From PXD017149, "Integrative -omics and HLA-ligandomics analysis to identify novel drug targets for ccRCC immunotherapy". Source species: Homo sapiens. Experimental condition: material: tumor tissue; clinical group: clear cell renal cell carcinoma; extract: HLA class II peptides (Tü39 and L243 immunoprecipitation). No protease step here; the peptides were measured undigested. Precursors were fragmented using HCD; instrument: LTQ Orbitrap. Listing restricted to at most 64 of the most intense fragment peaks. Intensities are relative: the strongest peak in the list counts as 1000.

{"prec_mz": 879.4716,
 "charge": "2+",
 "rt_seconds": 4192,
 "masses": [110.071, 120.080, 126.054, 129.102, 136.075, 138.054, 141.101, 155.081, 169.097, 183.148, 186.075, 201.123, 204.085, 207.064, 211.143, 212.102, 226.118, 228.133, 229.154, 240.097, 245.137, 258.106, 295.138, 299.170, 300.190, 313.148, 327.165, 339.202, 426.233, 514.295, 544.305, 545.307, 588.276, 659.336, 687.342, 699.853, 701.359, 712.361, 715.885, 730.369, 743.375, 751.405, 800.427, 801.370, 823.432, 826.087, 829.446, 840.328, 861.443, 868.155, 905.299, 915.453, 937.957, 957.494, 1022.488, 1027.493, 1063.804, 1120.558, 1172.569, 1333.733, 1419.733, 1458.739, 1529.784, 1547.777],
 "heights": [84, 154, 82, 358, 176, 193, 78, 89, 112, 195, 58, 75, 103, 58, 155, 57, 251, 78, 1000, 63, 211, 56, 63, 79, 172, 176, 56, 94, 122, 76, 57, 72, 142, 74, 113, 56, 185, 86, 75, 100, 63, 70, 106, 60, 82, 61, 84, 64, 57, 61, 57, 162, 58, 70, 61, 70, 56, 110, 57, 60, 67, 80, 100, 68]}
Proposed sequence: LPQSFQVDTSKAGVAPL
Chance of being right: 0.99
Chemical formula: C79H128N20O25
Share of listed intensity explained: 45%
Bonds covered: 8 of 16
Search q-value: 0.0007
Neutral mass: 1756.929 Da
Explained peaks: 229.15 -> y2, 300.19 -> y3, 1419.73 -> y14, 211.14 -> b2, 339.20 -> b3, 426.23 -> b4, 701.36 -> b6, 800.43 -> b7, 915.45 -> b8, 1458.74 -> b14, 1529.78 -> b15, 183.15 -> a2, 228.13 -> int. AGV, 295.14 -> int. PQS-H2O, 299.17 -> int. AGVA, 313.15 -> int. PQS, 588.28 -> int. PQSFQ, 687.34 -> int. PQSFQV, 120.08 -> imm F